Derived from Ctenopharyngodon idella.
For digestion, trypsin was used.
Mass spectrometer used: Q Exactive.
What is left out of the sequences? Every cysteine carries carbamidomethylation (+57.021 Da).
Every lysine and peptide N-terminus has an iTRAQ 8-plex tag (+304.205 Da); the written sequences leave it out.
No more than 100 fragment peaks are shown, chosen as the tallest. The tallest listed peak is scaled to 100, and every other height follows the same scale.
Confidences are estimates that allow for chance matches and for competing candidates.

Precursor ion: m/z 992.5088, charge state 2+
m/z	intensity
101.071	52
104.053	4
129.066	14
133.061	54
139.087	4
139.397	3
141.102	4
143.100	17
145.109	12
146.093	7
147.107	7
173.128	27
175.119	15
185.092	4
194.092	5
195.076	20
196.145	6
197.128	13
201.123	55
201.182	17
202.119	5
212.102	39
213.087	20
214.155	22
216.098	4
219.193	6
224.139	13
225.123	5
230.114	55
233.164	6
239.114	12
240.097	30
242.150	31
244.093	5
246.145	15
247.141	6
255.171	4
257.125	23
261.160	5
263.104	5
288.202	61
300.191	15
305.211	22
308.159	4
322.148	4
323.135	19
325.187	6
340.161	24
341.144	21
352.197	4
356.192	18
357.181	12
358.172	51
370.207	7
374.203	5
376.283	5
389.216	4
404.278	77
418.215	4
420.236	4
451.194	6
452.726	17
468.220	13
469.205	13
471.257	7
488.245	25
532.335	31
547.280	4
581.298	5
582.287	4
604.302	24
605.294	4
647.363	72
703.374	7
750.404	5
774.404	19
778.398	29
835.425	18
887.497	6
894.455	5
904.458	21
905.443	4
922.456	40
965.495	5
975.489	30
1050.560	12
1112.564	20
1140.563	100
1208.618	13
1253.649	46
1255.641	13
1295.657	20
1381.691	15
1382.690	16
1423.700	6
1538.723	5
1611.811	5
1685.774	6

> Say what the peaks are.
y1 133.061, y2 246.145, y3 374.203, b1 404.278, b2 532.335, b3 647.363, b4 778.398, b5 835.425, b6 922.456, b8 1140.563, b9 1253.649, b10 1381.691, y3-H2O 356.192, y3-NH3 357.181, b6-H2O 904.458, b6-NH3 905.443, b7-H2O 975.489, a1 376.283, a4 750.404, a8 1112.564, GSA internal 216.098, QTQ-H2O internal 340.161, QTQ internal 358.172, QQL internal 370.207, FIQ internal 389.216, IQTQ internal 471.257, immonium Q 101.071, immonium M 104.053, whole tag 305.211, b10+i 1382.690

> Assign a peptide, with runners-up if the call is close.
VQDMGSAFIQTQQLN - firm

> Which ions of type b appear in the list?
b1, b2, b3, b4, b5, b6, b8, b9 and b10.

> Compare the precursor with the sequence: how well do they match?
By calculation the m/z is 992.5092, which means an error of -0.4 ppm.

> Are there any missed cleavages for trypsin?
None present.